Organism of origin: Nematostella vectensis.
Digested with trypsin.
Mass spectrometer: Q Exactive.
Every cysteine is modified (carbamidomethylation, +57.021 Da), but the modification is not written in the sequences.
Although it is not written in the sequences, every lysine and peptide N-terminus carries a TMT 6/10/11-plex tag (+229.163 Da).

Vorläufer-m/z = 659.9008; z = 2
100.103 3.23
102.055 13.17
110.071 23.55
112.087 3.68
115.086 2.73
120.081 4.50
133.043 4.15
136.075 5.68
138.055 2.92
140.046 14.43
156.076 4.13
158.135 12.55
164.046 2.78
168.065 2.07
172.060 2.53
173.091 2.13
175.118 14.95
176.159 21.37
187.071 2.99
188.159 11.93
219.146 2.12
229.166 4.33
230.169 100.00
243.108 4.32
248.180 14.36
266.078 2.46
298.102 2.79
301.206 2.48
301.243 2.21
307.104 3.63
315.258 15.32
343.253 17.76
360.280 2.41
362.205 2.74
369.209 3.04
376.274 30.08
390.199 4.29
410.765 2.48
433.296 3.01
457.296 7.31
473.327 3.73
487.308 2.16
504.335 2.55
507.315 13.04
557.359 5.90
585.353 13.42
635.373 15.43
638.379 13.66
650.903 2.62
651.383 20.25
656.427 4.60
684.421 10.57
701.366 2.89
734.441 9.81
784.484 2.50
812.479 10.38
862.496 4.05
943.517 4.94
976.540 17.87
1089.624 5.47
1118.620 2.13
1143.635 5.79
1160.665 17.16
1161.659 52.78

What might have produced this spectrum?
INQVQMK
Reliability: 99%

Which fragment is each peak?
376.274 [y1], 507.315 [y2], 635.373 [y3], 734.441 [y4], 862.496 [y5], 976.540 [y6], 343.253 [b1], 457.296 [b2], 585.353 [b3], 684.421 [b4], 812.479 [b5], 943.517 [b6], 315.258 [a1], 557.359 [a3], 656.427 [a4], 784.484 [a5], 651.383 [precursor-NH3^2+], 230.169 [cleaved tag]

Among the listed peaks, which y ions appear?
y1, y2, y3, y4, y5 and y6.

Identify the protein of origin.
Cullin family profile domain-containing protein (NEMVEDRAFT_v1g171734, A7SKY8), residues 487 to 493.

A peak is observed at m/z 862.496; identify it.
Peak at m/z 862.496, assigned y5: the last 5 residues (QVQMK), charge 1+.